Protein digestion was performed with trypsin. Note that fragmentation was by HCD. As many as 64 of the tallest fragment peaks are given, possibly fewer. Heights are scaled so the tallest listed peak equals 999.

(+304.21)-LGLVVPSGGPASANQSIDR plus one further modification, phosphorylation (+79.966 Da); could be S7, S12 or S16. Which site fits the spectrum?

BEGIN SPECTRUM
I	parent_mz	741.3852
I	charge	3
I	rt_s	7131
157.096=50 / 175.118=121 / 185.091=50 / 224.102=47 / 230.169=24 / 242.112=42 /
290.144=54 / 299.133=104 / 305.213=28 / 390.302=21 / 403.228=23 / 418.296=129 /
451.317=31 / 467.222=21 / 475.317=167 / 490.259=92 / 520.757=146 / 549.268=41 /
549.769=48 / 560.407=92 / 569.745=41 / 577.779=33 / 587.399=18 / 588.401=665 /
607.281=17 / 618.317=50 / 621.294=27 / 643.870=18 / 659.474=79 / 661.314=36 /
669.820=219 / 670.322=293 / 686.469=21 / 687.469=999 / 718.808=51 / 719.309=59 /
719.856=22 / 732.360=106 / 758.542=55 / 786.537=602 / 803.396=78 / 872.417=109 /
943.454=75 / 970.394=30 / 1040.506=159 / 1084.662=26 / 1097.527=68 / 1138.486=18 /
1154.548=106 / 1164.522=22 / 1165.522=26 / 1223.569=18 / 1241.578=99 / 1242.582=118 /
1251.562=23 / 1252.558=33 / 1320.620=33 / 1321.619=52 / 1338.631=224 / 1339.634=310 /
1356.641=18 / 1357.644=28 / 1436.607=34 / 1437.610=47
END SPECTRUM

The observation of y4 at 490.259, y6 at 732.360 and y7 at 803.396 is consistent with S12 and inconsistent with S16. y10²⁺ at 569.745, y8 at 970.394 and b9 at 1084.662: consistent with S12, not with S7. Result: site S12, (+304.21)-LGLVVPSGGPAS(+79.97)ANQSIDR.

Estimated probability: 0.99
Fragment annotation:
* 687.469 = b4
* 588.401 = b3
* 786.537 = b5
* 1339.634 = y14-H3PO4+i
* 670.322 = y14-H3PO4²⁺+i
* 1338.631 = y14-H3PO4
* 669.820 = y14-H3PO4²⁺
* 475.317 = b2
* 1040.506 = y10-H3PO4
* 520.757 = y10-H3PO4²⁺
* 418.296 = b1
* 175.118 = y1
* 1242.582 = y13-H3PO4+i
* 872.417 = y8-H3PO4
* 1154.548 = y12-H3PO4
* 732.360 = y6
* 299.133 = PSGG internal
* 1241.578 = y13-H3PO4
* 490.259 = y4
* 560.407 = a3
* 659.474 = a4
* 803.396 = y7
* 943.454 = y9-H3PO4
* 1097.527 = y11-H3PO4
* 719.309 = y14²⁺+i
* 758.542 = a5
* 290.144 = y2
* 718.808 = y14²⁺
* 185.091 = PS internal
* 157.096 = PS-CO internal
* 618.317 = y5
* 549.769 = y11-H3PO4²⁺+i
* 224.102 = PSG-H2O internal
* 1437.610 = y14+i
* 242.112 = PSG internal
* 569.745 = y10²⁺
* 549.268 = y11-H3PO4²⁺
* 1436.607 = y14
* 577.779 = y12-H3PO4²⁺
* 970.394 = y8
* 305.213 = cleaved tag
* 621.294 = y13-H3PO4²⁺
* 1084.662 = b9
* 403.228 = y3
* 467.222 = PSGGPA internal
* 390.302 = a1
* 1138.486 = y10